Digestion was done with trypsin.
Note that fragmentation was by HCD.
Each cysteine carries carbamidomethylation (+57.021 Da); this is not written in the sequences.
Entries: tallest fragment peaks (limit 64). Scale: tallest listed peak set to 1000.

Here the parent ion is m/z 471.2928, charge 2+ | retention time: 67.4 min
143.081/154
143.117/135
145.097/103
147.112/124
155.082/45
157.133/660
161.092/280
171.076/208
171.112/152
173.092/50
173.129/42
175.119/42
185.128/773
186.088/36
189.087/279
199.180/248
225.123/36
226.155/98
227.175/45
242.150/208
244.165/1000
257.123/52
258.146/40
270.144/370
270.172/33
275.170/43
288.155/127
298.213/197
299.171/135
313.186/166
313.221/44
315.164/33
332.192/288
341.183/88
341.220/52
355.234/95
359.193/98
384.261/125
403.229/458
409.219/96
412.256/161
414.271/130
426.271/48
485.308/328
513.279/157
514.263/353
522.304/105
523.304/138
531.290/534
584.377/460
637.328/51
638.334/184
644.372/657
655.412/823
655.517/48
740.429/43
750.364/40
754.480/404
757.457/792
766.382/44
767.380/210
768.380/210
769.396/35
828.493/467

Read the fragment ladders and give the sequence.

In neutral form, the 2+ precursor at m/z 471.2928 has a mass of 940.571 Da.

Series: y; read from: C-terminus; start: water plus a proton (19.018):
y1 147.112: +128.094 = K
y2 275.170: +128.058 = Q
y3 332.192: +57.022 = G
y4 403.229: +71.037 = A
y5 531.290: +128.061 = Q
y6 644.372: +113.082 = L/I
y7 757.457: +113.085 = L/I
y8 828.493: +71.036 = A
The whole peptide (MH+) lies 113.09 above the last y ion, matching L/I

b-ion ladder, read starting at the N-terminus, from a single proton (1.007):
b2 185.128: +184.121 = a gap that fits A + L/I (order open)
b3 298.213: +113.085 = L/I

The peptide in the match is LALIQAGQK, at 940.571 Da by calculation. The masses do not tell L from I, so that choice is not read from the ladders.

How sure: 0.99
What each peak is: 147.112 -> y1; 275.170 -> y2; 332.192 -> y3; 403.229 -> y4; 531.290 -> y5; 644.372 -> y6; 757.457 -> y7; 828.493 -> y8; 185.128 -> b2; 298.213 -> b3; 258.146 -> y2-NH3; 315.164 -> y3-NH3; 514.263 -> y5-NH3; 740.429 -> y7-NH3; 157.133 -> a2; 257.123 -> internal QAG; 313.186 -> internal IQA; 355.234 -> internal LIQ; 426.271 -> internal ALIQ
Further peaks fit a co-eluting peptide: STVAVAGLPK (2+), giving 189.087 -> b2; 244.165 -> y2; 288.155 -> b3; 359.193 -> b4; 414.271 -> y4; 485.308 -> y5; 584.377 -> y6; 655.412 -> y7; 754.480 -> y8